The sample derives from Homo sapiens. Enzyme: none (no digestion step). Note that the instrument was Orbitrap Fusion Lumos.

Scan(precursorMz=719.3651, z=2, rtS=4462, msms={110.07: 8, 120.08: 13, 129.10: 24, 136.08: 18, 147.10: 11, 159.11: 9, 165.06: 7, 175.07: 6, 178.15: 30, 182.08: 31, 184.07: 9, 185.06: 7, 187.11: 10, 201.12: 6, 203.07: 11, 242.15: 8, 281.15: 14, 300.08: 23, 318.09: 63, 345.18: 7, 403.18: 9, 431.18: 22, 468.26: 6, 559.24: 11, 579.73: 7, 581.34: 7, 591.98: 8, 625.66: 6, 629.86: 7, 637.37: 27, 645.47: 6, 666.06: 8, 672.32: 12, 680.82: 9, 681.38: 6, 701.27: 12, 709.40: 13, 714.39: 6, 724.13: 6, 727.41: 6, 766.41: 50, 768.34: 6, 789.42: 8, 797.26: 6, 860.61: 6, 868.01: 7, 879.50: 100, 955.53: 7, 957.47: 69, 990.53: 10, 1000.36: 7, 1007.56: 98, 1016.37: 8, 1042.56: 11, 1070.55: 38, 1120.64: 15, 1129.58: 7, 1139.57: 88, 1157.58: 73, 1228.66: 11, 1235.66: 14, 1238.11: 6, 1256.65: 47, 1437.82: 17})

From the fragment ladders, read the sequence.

Precursor record: m/z 719.3651 | charge 2+ | neutral mass 1436.716 Da.

y series read C-terminus first; origin at water plus a proton (19.018):
y1 182.08: +163.06 = Y
y2 281.15: +99.07 = V
y(n) 637.37: +356.22 = a gap that this step does not resolve
y(n) 766.41: +129.04 = E
y(n) 879.50: +113.09 = L/I
y(n) 1007.56: +128.06 = Q
y(n) 1120.64: +113.08 = L/I
y(n) 1235.66: +115.02 = D
From the end of the y ladder to the whole peptide (MH+): 202.06 = a gap that may be A + M, or C + V, or D + S (this step gives no order)

b ions read from the N-terminal end; the starting point is a proton (1.007):
b2 203.07: +202.06 = a gap that may be A + M, or C + V, or D + S (this step gives no order)
b3 318.09: +115.02 = D
b4 431.18: +113.09 = L/I
b5 559.24: +128.06 = Q
b6 672.32: +113.08 = L/I
b8 957.47: +285.15 = a gap that may be E + R, or V + W (this step gives no order)
b9 1070.55: +113.08 = L/I
b10 1157.58: +87.03 = S
b11 1256.65: +99.07 = V
Delta (MH+ - H2O - last b): 163.06 = Y

Between the cleavages of b 957.47 and y 637.37, by the precursor mass: 156.11 = R

That gives [202.06]DLQLERLSVY; these steps do not settle the rest. Mass does not tell L from I, so L stands for either.

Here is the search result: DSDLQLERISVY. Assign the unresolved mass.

Gap 202.06 -> DS (202.059)
Its calculated mass is 1436.715 Da, and the precursor gives 1436.716.

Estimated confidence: very high
Explained peaks: y1 (182.08), y2 (281.15), y5 (637.37), y6 (766.41), y7 (879.50), y8 (1007.56), y9 (1120.64), y10 (1235.66), b2 (203.07), b3 (318.09), b4 (431.18), b5 (559.24), b6 (672.32), b8 (957.47), b9 (1070.55), b10 (1157.58), b11 (1256.65), y8-17 (990.53), b2-18 (185.06), b3-18 (300.08), b10-18 (1139.57), a2 (175.07), a4 (403.18), a9 (1042.56), a10 (1129.58), a11 (1228.66), internal-SV-28 (159.11), internal-SV (187.11), internal-IS (201.12), internal-LQ (242.15), immonium Y (136.08)